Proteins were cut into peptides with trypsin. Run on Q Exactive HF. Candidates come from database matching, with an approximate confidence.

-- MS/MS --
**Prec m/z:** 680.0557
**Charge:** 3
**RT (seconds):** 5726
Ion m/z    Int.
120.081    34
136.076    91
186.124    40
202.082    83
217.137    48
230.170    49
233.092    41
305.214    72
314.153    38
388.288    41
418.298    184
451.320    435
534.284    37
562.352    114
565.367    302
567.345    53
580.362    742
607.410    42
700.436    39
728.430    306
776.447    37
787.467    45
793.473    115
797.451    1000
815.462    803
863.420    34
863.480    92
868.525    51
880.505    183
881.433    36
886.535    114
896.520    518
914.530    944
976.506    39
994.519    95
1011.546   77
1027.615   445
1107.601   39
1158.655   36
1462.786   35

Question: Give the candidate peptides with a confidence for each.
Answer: (tmtpro)-LFYSVLMSNVEK(tmtpro) - 99%

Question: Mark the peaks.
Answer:
451.320	y(1)
580.362	y(2)
793.473	y(4)
880.505	y(5)
1011.546	y(6)
418.298	b(1)
565.367	b(2)
728.430	b(3)
815.462	b(4)
914.530	b(5)
1027.615	b(6)
1158.655	b(7)
562.352	y(2)-18
776.447	y(4)-17
863.480	y(5)-17
994.519	y(6)-17
1107.601	y(7)-17
797.451	b(4)-18
896.520	b(5)-18
700.436	a(3)
787.467	a(4)
886.535	a(5)
202.082	internal-SN
120.081	immonium F
136.076	immonium Y
305.214	whole tag